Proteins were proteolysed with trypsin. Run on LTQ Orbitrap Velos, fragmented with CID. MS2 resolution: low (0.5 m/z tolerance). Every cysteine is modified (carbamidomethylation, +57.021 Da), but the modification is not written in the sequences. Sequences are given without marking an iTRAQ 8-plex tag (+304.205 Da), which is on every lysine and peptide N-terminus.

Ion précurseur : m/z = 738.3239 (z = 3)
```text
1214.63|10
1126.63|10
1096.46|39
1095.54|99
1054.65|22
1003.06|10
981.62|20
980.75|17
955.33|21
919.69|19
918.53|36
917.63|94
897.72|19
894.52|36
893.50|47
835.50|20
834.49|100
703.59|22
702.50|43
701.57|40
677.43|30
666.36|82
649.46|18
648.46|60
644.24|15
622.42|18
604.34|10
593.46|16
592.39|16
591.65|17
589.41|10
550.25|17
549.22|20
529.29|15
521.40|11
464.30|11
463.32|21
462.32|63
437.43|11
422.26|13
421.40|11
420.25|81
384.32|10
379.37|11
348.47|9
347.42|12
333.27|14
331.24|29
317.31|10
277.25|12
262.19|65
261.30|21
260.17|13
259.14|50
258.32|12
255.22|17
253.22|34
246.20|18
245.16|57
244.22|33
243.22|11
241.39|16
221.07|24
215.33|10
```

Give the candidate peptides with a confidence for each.
1) DEQSESDHM[Oxidation]DQETVSR (prob. 99%)

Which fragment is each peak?
y2-H2O at 244.22, y2-NH3 at 245.16, y2 at 262.19, b1 at 420.25, b1 isotope at 421.40, y4 at 462.32, y4 isotope at 463.32, a2 at 521.40, b2 at 549.22, b3 at 677.43, y7 at 834.49, y7 isotope at 835.50, b5 at 893.50, y15++ at 897.72, y8 at 981.62, b7 at 1095.54, b7 isotope at 1096.46, b8-H2O at 1214.63

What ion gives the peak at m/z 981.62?
m/z 981.62, ion y8, the last 8 residues (MDQETVSR), charge 1+.

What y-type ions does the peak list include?
y2, y4, y7, y8 and y15.

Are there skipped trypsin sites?
None were missed.

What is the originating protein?
Protein MON2 homolog (Mon2, D3ZCG3, Rattus norvegicus), residues 529 to 544.